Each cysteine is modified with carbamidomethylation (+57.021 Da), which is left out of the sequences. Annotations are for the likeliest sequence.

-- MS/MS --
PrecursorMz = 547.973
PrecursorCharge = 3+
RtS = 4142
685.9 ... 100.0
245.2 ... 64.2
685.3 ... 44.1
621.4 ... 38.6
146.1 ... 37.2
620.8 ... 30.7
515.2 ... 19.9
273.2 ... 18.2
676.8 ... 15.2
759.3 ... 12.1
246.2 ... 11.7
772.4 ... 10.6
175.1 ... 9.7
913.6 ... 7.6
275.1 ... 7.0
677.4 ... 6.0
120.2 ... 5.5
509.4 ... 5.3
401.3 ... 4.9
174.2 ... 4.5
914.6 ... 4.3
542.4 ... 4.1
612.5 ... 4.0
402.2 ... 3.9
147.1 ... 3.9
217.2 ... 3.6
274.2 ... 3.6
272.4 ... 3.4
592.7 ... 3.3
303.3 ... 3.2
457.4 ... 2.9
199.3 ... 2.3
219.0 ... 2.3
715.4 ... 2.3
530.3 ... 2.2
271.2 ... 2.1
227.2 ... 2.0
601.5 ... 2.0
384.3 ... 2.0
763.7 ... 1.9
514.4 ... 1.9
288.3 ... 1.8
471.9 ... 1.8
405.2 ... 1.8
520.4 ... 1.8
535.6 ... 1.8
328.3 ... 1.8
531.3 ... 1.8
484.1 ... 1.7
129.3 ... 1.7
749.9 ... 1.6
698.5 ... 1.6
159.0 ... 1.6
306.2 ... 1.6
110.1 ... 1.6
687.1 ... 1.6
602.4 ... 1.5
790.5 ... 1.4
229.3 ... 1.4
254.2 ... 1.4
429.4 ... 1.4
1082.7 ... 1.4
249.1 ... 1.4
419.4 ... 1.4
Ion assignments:
m/z 175.1: y1 +R
m/z 401.3: y3 +LL
m/z 715.4: y6 +NSI
m/z 913.6: y8 +PT
m/z 620.8: y11 2+ +GNR
m/z 685.3: y12 2+ +E
m/z 759.3: y13 2+ +F
m/z 273.2: b2 +(+26.02)-VF
m/z 402.2: b3 +E
m/z 271.2: y2-NH3
m/z 245.2: a2
m/z 676.8: y12-NH3 2+ or y12-H2O 2+
m/z 120.2: immonium F
m/z 914.6: y8 iso1
Potential peptides:
1. (+26.02)-VFEGNRPTNSILLR (high)
PTMs: an acetaldehyde adduct on the N-terminus
Intensity explained: 41%
Cleavages seen: 7 of 13
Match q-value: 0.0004
Order not fixed by the main ion series: G4-R6, P7-T8, N9-I11

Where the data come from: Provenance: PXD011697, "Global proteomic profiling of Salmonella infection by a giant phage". Experimental condition: organism: Salmonella enterica serovar Typhimurium; material: cells; medium: M9CA medium with glucose. Proteolysis was carried out with trypsin. The mass spectrometer used for acquisition was Orbitrap Fusion Lumos. Expect fragment mass errors of up to 0.5 m/z.